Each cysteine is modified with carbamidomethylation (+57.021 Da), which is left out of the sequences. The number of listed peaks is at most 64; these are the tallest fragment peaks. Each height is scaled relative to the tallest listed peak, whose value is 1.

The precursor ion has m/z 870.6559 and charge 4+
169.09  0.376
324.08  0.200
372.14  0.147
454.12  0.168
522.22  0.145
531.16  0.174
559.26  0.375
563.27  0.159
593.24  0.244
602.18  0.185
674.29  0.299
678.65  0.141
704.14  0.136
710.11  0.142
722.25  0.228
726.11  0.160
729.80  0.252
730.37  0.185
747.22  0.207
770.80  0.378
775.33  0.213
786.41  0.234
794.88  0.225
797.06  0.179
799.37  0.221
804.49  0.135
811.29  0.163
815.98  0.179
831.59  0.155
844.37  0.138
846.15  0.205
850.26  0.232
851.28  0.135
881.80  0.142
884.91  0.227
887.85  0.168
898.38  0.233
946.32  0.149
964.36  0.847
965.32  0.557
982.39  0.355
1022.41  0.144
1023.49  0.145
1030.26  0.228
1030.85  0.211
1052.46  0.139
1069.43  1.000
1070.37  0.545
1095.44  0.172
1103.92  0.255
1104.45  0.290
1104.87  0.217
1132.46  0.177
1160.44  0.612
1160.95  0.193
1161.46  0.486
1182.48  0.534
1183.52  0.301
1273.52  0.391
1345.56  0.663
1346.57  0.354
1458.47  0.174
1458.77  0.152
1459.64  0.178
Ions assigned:
- 324.08: b2
- 454.12: b8^2
- 531.16: b10^2
- 559.26: y5
- 593.24: b5
- 674.29: y6
- 704.14: b6-H2O
- 722.25: b6
- 729.80: y13^2
- 786.41: y14^2
- 811.29: y7
- 850.26: b7
- 851.28: b7 isotope
- 898.38: b17^2
- 964.36: b9
- 965.32: b9 isotope
- 982.39: y9
- 1069.43: y10
- 1070.37: y10 isotope
- 1104.45: y20^2
- 1132.46: a11
- 1160.44: b11
- 1160.95: y21^2
- 1182.48: y11
- 1183.52: y11 isotope
- 1273.52: b12
- 1345.56: y12
- 1346.57: y12 isotope
- 1458.77: y13
Match: HWGPDEQGGPVLFSDDGNILYISGNHDANAQR - very high, 99%
Mods: none
Matched intensity: 59%
Cleavages seen: 19 of 31
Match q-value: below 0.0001
Protein: Peptidase S9, prolyl oligopeptidase active site region (Tery_2052, Q113N1)
Location: 206-237
Measured neutral mass: 3478.594 Da
Order not fixed by the main ion series: H1-W2, G3-D5, F13-G17, G24-N25, A28-R32

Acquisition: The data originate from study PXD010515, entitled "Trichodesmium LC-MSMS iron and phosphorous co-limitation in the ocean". The sample is from Trichodesmium erythraeum IMS101. Conditions of this sample: strain: IMS101. Cleaved with trypsin. Run on Orbitrap Fusion. Fragment tolerance: 0.5 m/z.